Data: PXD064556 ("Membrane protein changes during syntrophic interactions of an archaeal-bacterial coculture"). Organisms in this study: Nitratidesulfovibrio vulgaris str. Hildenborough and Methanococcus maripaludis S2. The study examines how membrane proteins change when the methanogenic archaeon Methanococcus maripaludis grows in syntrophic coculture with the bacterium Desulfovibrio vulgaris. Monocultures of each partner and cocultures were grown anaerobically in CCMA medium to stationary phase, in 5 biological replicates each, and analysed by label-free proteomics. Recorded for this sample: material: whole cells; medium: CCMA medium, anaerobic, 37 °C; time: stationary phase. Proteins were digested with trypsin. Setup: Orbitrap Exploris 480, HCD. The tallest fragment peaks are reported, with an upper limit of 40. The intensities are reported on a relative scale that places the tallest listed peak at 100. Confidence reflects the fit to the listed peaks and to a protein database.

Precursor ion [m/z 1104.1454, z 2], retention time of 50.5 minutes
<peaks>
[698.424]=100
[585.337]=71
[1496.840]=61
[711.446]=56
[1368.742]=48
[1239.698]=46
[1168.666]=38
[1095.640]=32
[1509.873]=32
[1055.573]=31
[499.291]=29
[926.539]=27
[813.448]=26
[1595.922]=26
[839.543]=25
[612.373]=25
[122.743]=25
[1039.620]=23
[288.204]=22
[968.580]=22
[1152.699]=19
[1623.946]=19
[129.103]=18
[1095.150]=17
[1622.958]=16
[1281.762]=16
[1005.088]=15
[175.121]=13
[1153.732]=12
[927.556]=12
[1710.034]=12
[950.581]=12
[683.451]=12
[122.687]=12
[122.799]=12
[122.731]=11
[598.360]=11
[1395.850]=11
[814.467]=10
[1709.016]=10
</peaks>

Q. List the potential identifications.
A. AKLADLVKEALELDIPAELR [95%]

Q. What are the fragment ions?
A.
* 698.42 = y6
* 585.34 = y5
* 1496.84 = y13
* 711.45 = b7
* 1368.74 = y12
* 1239.70 = y11
* 1168.67 = y10
* 1095.64 = precursor-17^2+
* 1509.87 = b14
* 1055.57 = y9
* 499.29 = b5
* 926.54 = y8
* 813.45 = y7
* 1595.92 = y14
* 839.54 = b8
* 612.37 = b6
* 1039.62 = b10
* 288.20 = y2
* 968.58 = b9
* 1152.70 = b11
* 1095.15 = precursor-18^2+
* 1622.96 = b15
* 1281.76 = b12
* 175.12 = y1
* 950.58 = b9-18
* 683.45 = a7
* 1709.02 = y15

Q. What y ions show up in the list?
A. y1, y2, y5, y6, y7, y8, y9, y10, y11, y12, y13, y14 and y15.

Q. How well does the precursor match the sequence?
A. The calculated value is m/z 1104.1359, and the resulting error is +8.6 ppm.

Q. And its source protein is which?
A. Pyruvate:ferredoxin oxidoreductase (poR, Q726T1, Nitratidesulfovibrio vulgaris), residues 888 to 907.